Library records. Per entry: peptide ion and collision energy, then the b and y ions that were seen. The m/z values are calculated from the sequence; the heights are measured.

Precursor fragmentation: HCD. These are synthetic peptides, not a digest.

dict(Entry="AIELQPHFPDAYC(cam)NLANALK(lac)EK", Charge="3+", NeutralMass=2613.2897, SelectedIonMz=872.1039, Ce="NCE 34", mass_to_charge=np.array([147.113,185.128,314.171,476.271,589.356,774.436,845.473,958.557,1072.600,1382.674]), relInt=np.array([0.17,0.97,0.52,0.60,0.28,0.37,1.00,0.34,0.34,0.28]), ann=["y1","b2","b3","y3","y4","y6","y7","y8","y9","b12"])

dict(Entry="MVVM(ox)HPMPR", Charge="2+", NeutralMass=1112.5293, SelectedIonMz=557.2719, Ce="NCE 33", mass_to_charge=np.array([175.119,231.116,272.172,319.166,330.185,392.683,403.212,442.217,491.752,500.265,614.279,637.324,784.359,842.372,883.428,982.496]), relInt=np.array([0.09,0.43,0.16,0.14,0.15,0.09,0.05,0.22,0.07,1.00,0.07,0.47,0.18,0.05,0.33,0.05]), ann=["y1","b2","y2","y5^2","b3","y6^2","y3","y7^2","y8^2","y4","b5","y5","y6","b7","y7","y8"])

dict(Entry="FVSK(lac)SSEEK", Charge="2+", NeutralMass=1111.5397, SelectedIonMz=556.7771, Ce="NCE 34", mass_to_charge=np.array([147.113,247.144,276.155,405.198,433.709,483.243,492.230,579.262,779.378,866.410,965.479]), relInt=np.array([0.05,0.14,0.06,0.02,0.02,0.01,0.09,0.24,0.09,1.00,0.11]), ann=["y1","b2","y2","y3","y7^2","y8^2","y4","y5","y6","y7","y8"])

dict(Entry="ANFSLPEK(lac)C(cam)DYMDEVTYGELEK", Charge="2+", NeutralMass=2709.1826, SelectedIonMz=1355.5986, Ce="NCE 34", mass_to_charge=np.array([147.113,186.087,276.155,333.156,389.239,420.188,575.304,738.367,839.415,938.483,1067.526,1182.552,1313.593,1476.656,1591.683]), relInt=np.array([0.29,1.00,0.25,0.49,0.40,0.31,0.72,0.64,0.73,0.31,0.26,0.61,0.24,0.22,0.19]), ann=["y1","b2","y2","b3","y3","b4","y5","y6","y7","y8","y9","y10","y11","y12","y13"])

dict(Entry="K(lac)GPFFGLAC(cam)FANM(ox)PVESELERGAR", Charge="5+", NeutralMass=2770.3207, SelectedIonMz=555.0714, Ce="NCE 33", mass_to_charge=np.array([175.119,246.156,258.145,303.178,353.682,355.198,415.728,445.742,459.244,689.331,917.480,927.931,1574.759]), relInt=np.array([0.11,0.02,0.01,0.20,0.01,0.01,0.09,0.02,0.35,0.02,0.03,1.00,0.01]), ann=["y1","y2","b2","y3","b6^2","b3","y7^2","b8^2","y8^2","y18^3","y8","b16^2","y14"])